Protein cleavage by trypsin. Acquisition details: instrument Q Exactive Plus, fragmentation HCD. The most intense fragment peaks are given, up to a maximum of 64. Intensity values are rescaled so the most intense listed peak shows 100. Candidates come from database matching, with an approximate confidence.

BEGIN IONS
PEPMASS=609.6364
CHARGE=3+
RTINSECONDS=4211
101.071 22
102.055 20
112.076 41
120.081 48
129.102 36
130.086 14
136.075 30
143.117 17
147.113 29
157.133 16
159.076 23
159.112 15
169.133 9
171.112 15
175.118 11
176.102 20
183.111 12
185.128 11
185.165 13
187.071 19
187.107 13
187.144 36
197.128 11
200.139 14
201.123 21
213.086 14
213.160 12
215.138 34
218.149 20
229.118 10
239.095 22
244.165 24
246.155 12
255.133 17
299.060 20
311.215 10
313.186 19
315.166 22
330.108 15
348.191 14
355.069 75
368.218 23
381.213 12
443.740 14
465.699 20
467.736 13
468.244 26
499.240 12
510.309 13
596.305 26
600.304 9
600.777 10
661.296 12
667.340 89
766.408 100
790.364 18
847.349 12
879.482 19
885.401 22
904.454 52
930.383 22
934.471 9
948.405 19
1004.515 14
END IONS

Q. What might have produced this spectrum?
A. QFVNDGGETLVAQSYAK
Probability correct: 0.99
Also possible: n/a

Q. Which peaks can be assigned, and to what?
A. 147.113 [y1] | 218.149 [y2] | 381.213 [y3] | 468.244 [y4] | 596.305 [y5] | 667.340 [y6] | 766.408 [y7] | 661.296 [b6] | 847.349 [b8] | 948.405 [b9] | 129.102 [y1-H2O] | 130.086 [y1-NH3] | 200.139 [y2-H2O] | 201.123 [y2-NH3] | 101.071 [a1] | 102.055 [immonium E] | 120.081 [immonium F] | 136.075 [immonium Y]

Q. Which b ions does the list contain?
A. b6, b8 and b9.